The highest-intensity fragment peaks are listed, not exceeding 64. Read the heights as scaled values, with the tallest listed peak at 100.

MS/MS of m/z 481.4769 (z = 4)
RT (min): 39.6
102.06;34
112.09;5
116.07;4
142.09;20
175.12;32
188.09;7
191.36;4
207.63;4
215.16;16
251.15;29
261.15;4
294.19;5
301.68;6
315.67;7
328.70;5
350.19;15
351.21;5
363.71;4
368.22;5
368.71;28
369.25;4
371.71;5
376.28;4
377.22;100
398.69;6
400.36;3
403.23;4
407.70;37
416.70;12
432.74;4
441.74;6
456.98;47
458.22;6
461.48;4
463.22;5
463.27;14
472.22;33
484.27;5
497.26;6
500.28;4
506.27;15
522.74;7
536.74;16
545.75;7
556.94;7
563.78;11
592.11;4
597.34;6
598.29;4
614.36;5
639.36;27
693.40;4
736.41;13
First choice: (+229.16)-RDES(+79.97)DEEPPRVER (0.99)
Modified residues: a TMT 6/10/11-plex tag on the N-terminus and phosphorylation on S4
Error: +2.7 ppm
Matched intensity: 73%
Backbone bonds with an ion: 9 of 12
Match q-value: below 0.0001
Observed mass: 1921.878 Da
Stretches of unproven order: R1-D2, P9-R10, V11-E12
Peak labels: 102.06 imm(E) | 112.09 imm(R-NH3) | 175.12 y1+ | 251.15 b2++ | 315.67 b3++ | 328.70 y5++ | 350.19 b4-H3PO4++ | 351.21 internal PPR | 368.22 y6-H2O++ | 368.71 y6-NH3++ | 377.22 y6++ | 403.23 y3+ | 407.70 b5-H3PO4++ | 432.74 y7-H2O++ | 441.74 y7++ | 456.98 precursor-H3PO4++++ | 472.22 b6-H3PO4++ | 484.27 b2-NH3+ | 497.26 y8-H2O++ | 506.27 y8++ | 536.74 b7-H3PO4++ | 563.78 y9++ | 598.29 y10-H3PO4++ | 639.36 y5-NH3+ | 736.41 y6-NH3+

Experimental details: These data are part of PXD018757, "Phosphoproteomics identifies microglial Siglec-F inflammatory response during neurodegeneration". Sample: Mus musculus. Conditions of this sample: method: TMT labelled, phosphopeptide enrichment, LC-MS/MS. Enzyme used for proteolysis: trypsin. Fragmentation: HCD.